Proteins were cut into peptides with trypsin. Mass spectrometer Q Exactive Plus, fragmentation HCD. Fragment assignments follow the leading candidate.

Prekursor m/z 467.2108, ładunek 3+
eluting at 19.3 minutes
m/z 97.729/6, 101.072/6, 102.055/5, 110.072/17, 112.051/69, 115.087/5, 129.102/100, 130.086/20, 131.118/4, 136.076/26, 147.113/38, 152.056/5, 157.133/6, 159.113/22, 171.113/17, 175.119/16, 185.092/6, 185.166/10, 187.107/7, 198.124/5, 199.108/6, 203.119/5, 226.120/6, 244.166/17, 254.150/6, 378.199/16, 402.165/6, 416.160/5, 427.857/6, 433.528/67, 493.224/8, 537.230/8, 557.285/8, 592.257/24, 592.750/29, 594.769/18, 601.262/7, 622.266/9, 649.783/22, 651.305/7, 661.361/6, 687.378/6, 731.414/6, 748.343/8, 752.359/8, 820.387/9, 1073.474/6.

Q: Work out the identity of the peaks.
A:
* 147.113 = y1
* 378.199 = y4
* 493.224 = y5
* 622.266 = y6
* 1073.474 = y9
* 537.230 = y9(2+)
* 601.262 = y10(2+)
* 649.783 = y11(2+)
* 433.528 = y11(3+)
* 199.108 = b2
* 129.102 = y1-H2O
* 130.086 = y1-NH3
* 592.257 = y10-H2O(2+)
* 592.750 = y10-NH3(2+)
* 171.113 = a2
* 101.072 = Q immonium
* 102.055 = E immonium
* 136.076 = Y immonium

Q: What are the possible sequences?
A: TPQC[Carbamidomethyl]YKEDGSSK, firm